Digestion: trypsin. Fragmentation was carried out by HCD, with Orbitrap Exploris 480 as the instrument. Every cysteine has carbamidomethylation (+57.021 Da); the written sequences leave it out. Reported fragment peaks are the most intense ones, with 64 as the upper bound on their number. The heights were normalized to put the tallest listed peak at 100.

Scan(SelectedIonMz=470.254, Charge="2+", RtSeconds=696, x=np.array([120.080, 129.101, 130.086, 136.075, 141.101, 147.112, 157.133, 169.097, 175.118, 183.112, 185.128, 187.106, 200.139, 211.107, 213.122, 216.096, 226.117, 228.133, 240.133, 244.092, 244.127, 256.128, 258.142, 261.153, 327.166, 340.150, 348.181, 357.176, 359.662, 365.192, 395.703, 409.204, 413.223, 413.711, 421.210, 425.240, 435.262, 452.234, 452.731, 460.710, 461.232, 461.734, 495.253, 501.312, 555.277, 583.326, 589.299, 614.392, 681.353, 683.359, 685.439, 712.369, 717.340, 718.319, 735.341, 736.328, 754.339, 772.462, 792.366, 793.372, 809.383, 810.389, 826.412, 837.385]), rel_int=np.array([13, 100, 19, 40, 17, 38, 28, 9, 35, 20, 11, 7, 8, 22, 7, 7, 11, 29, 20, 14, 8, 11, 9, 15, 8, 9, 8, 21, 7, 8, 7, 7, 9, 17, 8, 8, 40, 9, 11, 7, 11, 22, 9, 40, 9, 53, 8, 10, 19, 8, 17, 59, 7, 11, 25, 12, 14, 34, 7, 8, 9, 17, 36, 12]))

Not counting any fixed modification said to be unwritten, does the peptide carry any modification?
No.

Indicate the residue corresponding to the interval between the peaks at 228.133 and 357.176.
The gap comes to 129.043. The residue that fits is glutamate (E), residue mass 129.043.

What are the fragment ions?
175.118 y1+, 413.223 y3+, 583.326 y5+, 712.369 y6+, 826.412 y7+, 413.711 y7++, 228.133 b2+, 357.176 b3+, 452.234 y4-H2O+, 809.383 y7-NH3+, 211.107 b2-NH3+, 340.150 b3-NH3+, 200.139 a2+, 461.734 prec-NH3++

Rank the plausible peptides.
LNELGTHR
Match confidence: very strong

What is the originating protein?
DNA repair protein rad-50 (rad-50, O44199), residues 846 to 853.